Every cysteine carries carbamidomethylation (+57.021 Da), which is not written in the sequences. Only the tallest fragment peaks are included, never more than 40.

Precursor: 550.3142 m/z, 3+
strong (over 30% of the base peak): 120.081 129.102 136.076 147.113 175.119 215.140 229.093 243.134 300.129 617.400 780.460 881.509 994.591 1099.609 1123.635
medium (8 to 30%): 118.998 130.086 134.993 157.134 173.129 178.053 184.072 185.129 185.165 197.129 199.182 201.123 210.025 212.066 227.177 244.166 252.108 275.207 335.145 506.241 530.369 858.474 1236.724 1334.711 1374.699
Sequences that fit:
* NNALLEITYSGVVKK (99%)
Elemental formula: C74H125N19O23; Cleavages seen: 11 of 14; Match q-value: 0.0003; From protein: Eukaryotic translation initiation factor 3 subunit A (RPG1, P38249); Protein positions: 171-185; Species: Saccharomyces cerevisiae; Neutral mass: 1647.921 Da; Order not shown by the fragments: G11-V13
Fragment matches: 129.102 [y1-H2O] | 130.086 [y1-NH3] | 136.076 [immonium Y] | 147.113 [y1] | 157.134 [internal AL-CO] | 185.129 [internal AL] | 197.129 [internal IT-H2O] | 199.182 [internal LL-CO] | 212.066 [b2-NH3] | 215.140 [internal IT] | 227.177 [internal LL] | 229.093 [b2] | 243.134 [internal LE] | 275.207 [y2] | 300.129 [b3] | 530.369 [y5] | 617.400 [y6] | 780.460 [y7] | 881.509 [y8] | 994.591 [y9] | 1123.635 [y10] | 1236.724 [y11]

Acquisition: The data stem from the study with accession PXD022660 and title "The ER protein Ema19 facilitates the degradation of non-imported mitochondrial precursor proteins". Species listed for the study: Chlamydomonas reinhardtii and Saccharomyces cerevisiae. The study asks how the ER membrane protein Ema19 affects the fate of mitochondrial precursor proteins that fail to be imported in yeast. Sample conditions: material: cell lysate; medium: full medium with 2% glucose; extract: GFP-Trap co-immunoprecipitation, on-bead tryptic digest. Protease used: trypsin. For these measurements the instrument was Q Exactive HF. The software merged each recognised isotope cluster into one peak at charge 1.